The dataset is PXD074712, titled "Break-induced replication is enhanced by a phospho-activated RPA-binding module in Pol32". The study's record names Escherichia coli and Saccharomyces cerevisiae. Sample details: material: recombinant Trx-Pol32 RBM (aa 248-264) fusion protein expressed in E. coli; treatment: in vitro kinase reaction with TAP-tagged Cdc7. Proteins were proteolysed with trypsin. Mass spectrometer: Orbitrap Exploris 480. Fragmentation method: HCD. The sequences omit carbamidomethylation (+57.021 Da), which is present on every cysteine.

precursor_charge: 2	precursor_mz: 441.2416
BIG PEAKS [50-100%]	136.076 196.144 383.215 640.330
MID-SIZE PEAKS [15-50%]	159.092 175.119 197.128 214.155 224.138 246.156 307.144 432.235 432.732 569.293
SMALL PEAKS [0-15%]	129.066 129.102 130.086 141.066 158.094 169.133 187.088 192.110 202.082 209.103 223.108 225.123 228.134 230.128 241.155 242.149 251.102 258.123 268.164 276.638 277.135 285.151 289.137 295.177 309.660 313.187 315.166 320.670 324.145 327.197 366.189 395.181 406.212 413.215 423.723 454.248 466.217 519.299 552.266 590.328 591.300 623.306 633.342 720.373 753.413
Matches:
1. QLAWHAR	0.99
Mods: none
Calculated monoisotopic mass: 880.4668 Da
Error: +2.1 ppm
Matched intensity: 68%
Cleavages seen: 6 of 6
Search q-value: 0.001
Taxon: Escherichia coli
Neutral mass: 880.469 Da
Labelled peaks: 158.094 y1-NH3; 159.092 imm W; 175.119 y1; 209.103 int HA; 214.155 a2; 224.138 b2-H2O; 225.123 b2-NH3; 230.128 int AW-CO; 242.149 b2; 246.156 y2; 258.123 int AW; 276.638 y4-NH3^2; 285.151 y4^2; 295.177 b3-H2O; 309.660 b5-H2O^2; 313.187 b3; 320.670 y5^2; 324.145 int WH; 366.189 y3-NH3; 383.215 y3; 395.181 int AWH; 432.235 p-H2O^2; 432.732 p-H2O^2 M+1; 466.217 int AWHA; 552.266 y4-NH3; 569.293 y4; 623.306 y5-NH3; 640.330 y5; 753.413 y6